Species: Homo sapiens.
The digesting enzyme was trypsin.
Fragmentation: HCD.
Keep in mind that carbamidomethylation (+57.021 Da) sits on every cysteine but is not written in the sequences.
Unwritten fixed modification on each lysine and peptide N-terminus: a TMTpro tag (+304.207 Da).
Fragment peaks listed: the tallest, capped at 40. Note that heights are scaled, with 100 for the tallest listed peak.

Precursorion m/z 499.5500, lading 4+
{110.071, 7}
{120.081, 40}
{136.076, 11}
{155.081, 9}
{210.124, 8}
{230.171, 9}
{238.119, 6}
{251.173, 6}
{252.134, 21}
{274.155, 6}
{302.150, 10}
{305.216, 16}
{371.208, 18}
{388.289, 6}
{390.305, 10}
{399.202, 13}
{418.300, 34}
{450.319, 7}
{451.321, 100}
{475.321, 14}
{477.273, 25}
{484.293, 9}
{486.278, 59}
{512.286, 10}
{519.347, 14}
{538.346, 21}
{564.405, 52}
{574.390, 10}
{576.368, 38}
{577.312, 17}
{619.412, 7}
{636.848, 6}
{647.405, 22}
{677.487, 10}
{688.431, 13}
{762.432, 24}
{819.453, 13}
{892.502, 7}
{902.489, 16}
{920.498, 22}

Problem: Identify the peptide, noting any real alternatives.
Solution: LTGADGTPPGFLLK
Confidence in the match: 0.99

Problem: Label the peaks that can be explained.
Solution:
120.081 imm(F)
155.081 int(PG)
252.134 int(PPG)
302.150 int(PGF)
305.216 cleaved tag
390.305 a1
399.202 int(PPGF)
418.300 b1
451.321 y1
512.286 int(PPGFL)
519.347 b2
538.346 y7^2+
564.405 y2
576.368 b3
619.412 a4
647.405 b4
677.487 y3
762.432 b5
819.453 b6
892.502 a7
902.489 b7-H2O
920.498 b7

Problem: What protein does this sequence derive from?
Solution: Mitochondrial 2-oxoglutarate/malate carrier protein (SLC25A11, Q02978), residues 109 to 122.